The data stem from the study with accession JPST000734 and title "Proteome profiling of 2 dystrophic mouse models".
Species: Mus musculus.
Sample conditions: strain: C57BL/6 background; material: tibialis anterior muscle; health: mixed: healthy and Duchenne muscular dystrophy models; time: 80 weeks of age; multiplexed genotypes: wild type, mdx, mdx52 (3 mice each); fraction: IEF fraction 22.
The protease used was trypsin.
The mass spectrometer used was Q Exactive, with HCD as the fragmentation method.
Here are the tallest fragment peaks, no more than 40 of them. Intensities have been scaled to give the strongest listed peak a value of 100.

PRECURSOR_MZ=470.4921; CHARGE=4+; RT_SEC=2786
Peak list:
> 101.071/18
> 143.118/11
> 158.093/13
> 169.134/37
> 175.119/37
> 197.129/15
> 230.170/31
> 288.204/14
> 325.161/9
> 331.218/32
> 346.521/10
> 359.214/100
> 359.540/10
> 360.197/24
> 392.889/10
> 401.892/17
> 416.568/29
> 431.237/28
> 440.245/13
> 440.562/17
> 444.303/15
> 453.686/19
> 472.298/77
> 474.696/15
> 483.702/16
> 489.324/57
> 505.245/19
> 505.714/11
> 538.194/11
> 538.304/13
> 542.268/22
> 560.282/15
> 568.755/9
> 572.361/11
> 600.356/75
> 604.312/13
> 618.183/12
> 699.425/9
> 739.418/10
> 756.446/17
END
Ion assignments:
175.119  y1+ +R
360.197  y3+ +GQ
431.237  y4+ +A
560.282  y5+ +E
505.714  y9++
359.214  b1+ +[TMT6plex]-E
472.298  b2+ +L
600.356  b3+ +Q
699.425  b4+ +V
756.446  b5+ +G
158.093  y1-NH3+
542.268  y5-H2O+
739.418  b5-NH3+
331.218  a1+
444.303  a2+
572.361  a3+
169.134  internal-PV-CO
197.129  internal-PV
101.071  immonium Q
230.170  intact tag
Proposed sequence: [TMT6plex]-ELQVGIPVTDEAGQR with a calcium ion in place of two protons (+37.947 Da); the site is not settled
Assignment confidence: 0.90
Source protein: Sideroflexin-3 (Sfxn3, Q91V61)
Residues: 199-213
Protein's organism: Mus musculus
Observed mass: 1877.939 Da